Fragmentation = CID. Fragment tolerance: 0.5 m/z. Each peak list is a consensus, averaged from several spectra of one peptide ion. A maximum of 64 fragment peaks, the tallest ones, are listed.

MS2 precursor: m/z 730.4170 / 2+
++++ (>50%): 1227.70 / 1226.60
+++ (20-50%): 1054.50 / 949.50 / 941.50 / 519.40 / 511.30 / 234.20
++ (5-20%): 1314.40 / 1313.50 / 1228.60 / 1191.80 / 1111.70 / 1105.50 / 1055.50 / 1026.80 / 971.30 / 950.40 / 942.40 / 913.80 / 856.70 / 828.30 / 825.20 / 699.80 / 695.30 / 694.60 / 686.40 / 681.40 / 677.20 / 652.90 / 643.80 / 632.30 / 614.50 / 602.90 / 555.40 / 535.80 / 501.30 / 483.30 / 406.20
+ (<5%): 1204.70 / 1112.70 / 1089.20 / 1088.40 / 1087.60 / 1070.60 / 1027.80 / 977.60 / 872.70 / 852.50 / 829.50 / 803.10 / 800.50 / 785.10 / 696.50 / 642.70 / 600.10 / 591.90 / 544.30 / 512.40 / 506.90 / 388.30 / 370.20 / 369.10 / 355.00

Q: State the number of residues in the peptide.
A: It contains 14 residues.

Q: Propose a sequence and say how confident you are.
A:
* GVVVRPGYILGDSK, 99%

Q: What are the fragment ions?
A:
- 1226.60: b12+
- 1227.70: b12+ 13C
- 1054.50: b10+
- 949.50: y9+
- 941.50: b9+
- 234.20: y2+
- 511.30: b5+
- 519.40: y5+
- 1055.50: b10+ 13C
- 1313.50: b13+
- 942.40: b9+ 13C
- 828.30: b8+
- 406.20: y4+
- 632.30: y6+
- 950.40: y9+ 13C
- 1111.70: b11+
- 1314.40: b13+ 13C
- 483.30: a5+
- 602.90: y11++
- 1105.50: y10+
- 501.30: y5-H2O+
- 852.50: y8+
- 1087.60: y10-H2O+
- 1112.70: b11+ 13C
- 512.40: b5+ 13C
- 1204.70: y11+
- 800.50: a8+
- 355.00: b4+

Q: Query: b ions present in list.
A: b4, b5, b8, b9, b10, b11, b12 and b13.

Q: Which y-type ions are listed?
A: y2, y4, y5, y6, y8, y9, y10 and y11.

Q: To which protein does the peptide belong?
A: L-2-aminoadipate reductase (lys1, P40976), residues 1202 to 1215.

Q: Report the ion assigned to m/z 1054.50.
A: The peak at m/z 1054.50 is the ion b10+, which here means the first 10 residues (GVVVRPGYIL), charge 1+.